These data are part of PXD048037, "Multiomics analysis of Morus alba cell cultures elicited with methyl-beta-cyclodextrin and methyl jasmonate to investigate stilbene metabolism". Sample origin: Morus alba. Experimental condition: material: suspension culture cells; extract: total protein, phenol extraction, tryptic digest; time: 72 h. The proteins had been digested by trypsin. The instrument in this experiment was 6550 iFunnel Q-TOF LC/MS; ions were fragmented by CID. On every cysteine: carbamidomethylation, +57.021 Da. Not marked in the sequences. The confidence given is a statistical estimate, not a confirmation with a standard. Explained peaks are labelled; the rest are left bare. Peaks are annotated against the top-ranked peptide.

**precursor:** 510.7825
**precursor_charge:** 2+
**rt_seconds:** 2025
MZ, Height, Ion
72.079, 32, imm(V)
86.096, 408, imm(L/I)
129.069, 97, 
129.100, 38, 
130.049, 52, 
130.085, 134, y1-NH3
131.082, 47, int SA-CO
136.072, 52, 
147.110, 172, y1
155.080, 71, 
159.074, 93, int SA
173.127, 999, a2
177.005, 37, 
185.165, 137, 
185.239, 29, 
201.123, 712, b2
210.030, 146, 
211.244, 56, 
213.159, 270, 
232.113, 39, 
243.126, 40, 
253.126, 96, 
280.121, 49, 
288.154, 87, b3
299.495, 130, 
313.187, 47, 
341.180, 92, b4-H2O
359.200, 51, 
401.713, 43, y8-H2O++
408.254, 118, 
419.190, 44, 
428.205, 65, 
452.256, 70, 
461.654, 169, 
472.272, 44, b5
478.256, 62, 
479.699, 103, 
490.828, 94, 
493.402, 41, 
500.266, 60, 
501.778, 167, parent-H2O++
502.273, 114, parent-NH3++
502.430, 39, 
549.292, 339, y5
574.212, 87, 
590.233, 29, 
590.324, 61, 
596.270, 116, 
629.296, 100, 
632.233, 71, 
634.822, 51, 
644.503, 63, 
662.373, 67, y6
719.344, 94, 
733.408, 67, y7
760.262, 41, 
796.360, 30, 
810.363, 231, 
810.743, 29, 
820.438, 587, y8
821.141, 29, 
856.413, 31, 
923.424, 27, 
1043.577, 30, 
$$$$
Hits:
#1 SISAISSEVK: 0.99
Modified residues: none
Elemental formula: C43H77N11O17
Precursor mass error: +0.5 ppm
Share of listed intensity explained: 55%
Bond coverage: 5 of 9
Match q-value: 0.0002
From protein: Dihydrolipoamide acetyltransferase component of pyruvate dehydrogenase complex (L484_016821, W9SF29)
Location: 522-531
Observed mass: 1019.550 Da
Residues the ladder does not order: S1-I2, S6-V9